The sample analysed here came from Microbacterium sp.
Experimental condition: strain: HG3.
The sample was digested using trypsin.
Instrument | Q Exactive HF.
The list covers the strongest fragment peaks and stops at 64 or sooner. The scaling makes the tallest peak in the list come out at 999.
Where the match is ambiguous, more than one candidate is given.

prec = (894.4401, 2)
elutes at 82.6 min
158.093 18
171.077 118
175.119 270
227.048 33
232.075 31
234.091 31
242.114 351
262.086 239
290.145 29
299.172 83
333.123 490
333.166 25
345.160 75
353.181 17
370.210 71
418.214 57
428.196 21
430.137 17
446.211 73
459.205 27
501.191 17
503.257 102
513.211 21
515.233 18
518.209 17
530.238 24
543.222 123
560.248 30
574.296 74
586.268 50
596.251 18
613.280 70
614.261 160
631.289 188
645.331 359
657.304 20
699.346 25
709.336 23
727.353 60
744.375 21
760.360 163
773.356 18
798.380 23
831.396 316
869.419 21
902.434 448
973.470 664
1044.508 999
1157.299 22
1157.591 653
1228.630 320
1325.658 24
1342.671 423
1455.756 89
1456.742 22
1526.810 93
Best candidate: TC[Carbamidomethyl]ALNALAAAADAAGGVDR, probability 99%
Chemical formula: C72H122N24O27S; Calculated mass: 1786.8632 Da; Precursor error: +1.4 ppm; Backbone bonds with an ion: 15 of 18; Measured neutral mass: 1786.866 Da; Order not fixed by the main ion series: T1-C2, G15-V17
Assigned peaks:
158.093  y1-NH3
175.119  y1
232.075  internal C[Carbamidomethyl]A
234.091  a2
262.086  b2
290.145  y2
299.172  internal ALN
333.123  b3
345.160  internal C[Carbamidomethyl]AL
370.210  internal ALNA
418.214  a4
428.196  b4-H2O
446.211  b4
459.205  internal C[Carbamidomethyl]ALN
503.257  y5
543.222  b5-NH3
560.248  b5
574.296  y6
613.280  b6-H2O
614.261  b6-NH3
631.289  b6
645.331  y7
744.375  b7
760.360  y8
798.380  b8-NH3
831.396  y9
869.419  b9-NH3
902.434  y10
973.470  y11
1044.508  y12
1157.591  y13
1228.630  y14
1342.671  y15
1455.756  y16